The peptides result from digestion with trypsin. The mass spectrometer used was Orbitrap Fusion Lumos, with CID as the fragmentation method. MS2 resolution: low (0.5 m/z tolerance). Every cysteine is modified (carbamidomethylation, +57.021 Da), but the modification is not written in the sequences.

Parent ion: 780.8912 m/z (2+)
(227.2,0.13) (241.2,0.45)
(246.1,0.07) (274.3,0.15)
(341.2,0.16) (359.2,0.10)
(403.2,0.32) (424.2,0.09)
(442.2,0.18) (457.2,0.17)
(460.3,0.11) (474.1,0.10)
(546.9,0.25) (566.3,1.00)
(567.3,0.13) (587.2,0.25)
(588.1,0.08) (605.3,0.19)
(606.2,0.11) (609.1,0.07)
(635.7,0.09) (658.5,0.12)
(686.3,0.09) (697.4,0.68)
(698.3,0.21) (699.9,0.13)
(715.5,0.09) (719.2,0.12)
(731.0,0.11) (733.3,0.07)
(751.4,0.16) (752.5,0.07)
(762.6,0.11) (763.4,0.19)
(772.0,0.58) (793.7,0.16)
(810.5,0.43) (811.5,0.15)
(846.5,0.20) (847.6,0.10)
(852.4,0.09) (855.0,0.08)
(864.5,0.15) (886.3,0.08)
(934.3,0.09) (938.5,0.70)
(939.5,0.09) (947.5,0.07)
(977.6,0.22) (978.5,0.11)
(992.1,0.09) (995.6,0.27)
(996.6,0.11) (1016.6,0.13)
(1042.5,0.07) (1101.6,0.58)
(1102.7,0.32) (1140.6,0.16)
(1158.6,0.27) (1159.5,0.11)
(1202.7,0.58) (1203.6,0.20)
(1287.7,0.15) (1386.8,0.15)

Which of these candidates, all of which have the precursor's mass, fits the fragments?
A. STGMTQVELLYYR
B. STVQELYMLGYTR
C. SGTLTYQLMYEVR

C, that is, SGTLTYQLMYEVR. Per candidate, the matched b and y ions number 5 for A, 4 for B and 18 for C.

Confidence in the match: 0.99
Ion assignments: 566.3 is y4 | 938.5 is y7 | 697.4 is y5 | 772.0 is p-H2O^2+ | 1101.6 is y8 | 1202.7 is y9 | 810.5 is y6 | 1102.7 is y8 isotope | 403.2 is y3 | 995.6 is b9 | 1158.6 is b10 | 977.6 is b9-H2O | 698.3 is y5 isotope | 1203.6 is y9 isotope | 846.5 is b8-H2O | 605.3 is b6-H2O | 751.4 is b7 | 1140.6 is b10-H2O | 341.2 is b4-H2O | 1287.7 is b11 | 864.5 is b8 | 811.5 is y6 isotope | 1386.8 is b12 | 274.3 is y2 | 567.3 is y4 isotope | 658.5 is y10^2+ | 1159.5 is b10 isotope | 460.3 is b5 | 996.6 is b9 isotope | 359.2 is b4 | 847.6 is b8-H2O isotope | 939.5 is y7 isotope | 246.1 is b3 | 733.3 is b7-H2O | 752.5 is b7 isotope